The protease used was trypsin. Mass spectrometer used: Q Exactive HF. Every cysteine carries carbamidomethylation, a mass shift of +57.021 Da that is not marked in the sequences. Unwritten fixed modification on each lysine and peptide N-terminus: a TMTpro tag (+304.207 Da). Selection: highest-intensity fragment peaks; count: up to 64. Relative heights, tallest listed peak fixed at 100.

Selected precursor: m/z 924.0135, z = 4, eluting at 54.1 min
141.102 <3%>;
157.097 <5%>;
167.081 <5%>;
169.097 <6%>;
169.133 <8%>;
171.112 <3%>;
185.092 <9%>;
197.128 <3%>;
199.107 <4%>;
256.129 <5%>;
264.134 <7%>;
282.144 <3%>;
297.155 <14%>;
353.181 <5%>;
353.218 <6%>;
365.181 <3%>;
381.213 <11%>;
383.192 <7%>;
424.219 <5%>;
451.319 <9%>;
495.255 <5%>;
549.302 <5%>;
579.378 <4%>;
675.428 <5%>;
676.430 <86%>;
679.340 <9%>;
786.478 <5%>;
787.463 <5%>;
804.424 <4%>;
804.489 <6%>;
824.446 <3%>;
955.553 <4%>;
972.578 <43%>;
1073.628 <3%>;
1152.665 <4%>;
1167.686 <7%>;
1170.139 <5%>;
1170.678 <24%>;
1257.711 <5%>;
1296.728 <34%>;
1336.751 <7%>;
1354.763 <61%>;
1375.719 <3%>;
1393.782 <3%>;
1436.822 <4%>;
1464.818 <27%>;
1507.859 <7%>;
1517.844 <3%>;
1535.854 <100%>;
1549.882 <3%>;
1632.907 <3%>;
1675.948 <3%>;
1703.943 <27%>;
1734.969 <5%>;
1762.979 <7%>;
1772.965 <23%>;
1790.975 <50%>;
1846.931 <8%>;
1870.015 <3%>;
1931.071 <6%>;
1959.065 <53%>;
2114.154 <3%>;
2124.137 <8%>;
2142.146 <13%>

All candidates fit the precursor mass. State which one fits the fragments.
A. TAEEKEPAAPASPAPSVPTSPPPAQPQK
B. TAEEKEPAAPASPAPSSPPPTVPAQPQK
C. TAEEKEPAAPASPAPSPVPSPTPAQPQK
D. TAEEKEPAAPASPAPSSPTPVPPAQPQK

The peptide is TAEEKEPAAPASPAPSPVPSPTPAQPQK (C).

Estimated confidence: firm
What each peak is:
1535.854  b9+
676.430  y3+
1354.763  y10+
1959.065  b14+
1790.975  b12+
972.578  y6+
1296.728  b6+
1464.818  b8+
1703.943  b11+
1170.678  y8+
1772.965  b12-H2O+
297.155  int. PAQ
381.213  int. PSPV
451.319  y1+
185.092  int. SP
169.133  int. PV-CO
383.192  int. PSPT
1762.979  a12+
1507.859  a9+
1336.751  y10-H2O+
1167.686  b5+
264.134  int. PSP-H2O
169.097  int. PA
1931.071  a14+
804.489  y4+
495.255  int. PTPAQ
787.463  y4-NH3+
353.181  int. PASP
549.302  int. PAPSPV
167.081  int. SP-H2O
157.097  int. SP-CO
1257.711  y9+
786.478  y4-H2O+
1170.139  b18++
256.129  int. PAS
1734.969  y14+
424.219  int. PASPA
579.378  y2+
1152.665  y8-H2O+
1436.822  a8+
199.107  int. PT
955.553  y6-NH3+
197.128  int. PV
1675.948  a11+
1073.628  y7+
1517.844  b9-H2O+
1632.907  b10+
1870.015  b13-H2O+
1393.782  b7+
141.102  int. PA-CO
171.112  int. PT-CO
282.144  int. PSP